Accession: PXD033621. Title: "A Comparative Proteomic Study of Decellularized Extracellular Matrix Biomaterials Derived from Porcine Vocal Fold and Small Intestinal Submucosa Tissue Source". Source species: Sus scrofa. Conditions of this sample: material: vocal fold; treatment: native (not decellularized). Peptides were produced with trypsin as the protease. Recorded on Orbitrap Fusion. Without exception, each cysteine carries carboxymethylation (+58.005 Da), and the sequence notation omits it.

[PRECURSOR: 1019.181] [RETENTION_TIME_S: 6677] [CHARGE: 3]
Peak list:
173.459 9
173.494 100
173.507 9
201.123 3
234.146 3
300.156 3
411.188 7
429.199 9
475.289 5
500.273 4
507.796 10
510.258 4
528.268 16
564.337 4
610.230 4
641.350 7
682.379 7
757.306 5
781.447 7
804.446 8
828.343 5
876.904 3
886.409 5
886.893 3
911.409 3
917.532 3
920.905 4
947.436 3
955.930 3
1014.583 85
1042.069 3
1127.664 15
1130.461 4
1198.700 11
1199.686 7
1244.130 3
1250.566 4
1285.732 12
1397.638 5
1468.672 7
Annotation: 201.123: a2, 234.146: y2, 300.156: VEA internal, 411.188: b4-H2O, 429.199: b4, 475.289: y5, 500.273: a5, 507.796: y10^2, 510.258: b5-H2O, 528.268: b5, 564.337: y11^2, 610.230: PDHCV internal, 641.350: b6, 804.446: y8, 876.904: b16-H2O^2, 917.532: y9, 920.905: b17-NH3^2, 955.930: b18-H2O^2, 1014.583: y10, 1127.664: y11, 1198.700: y12, 1250.566: b11, 1285.732: y13, 1397.638: b12, 1468.672: b13
Sequence: EVEAVIPDHCVFASNTSALPISEIAAVSK (99%)
Formula: C134H215N33O46S
Monoisotopic mass: 3054.5220 Da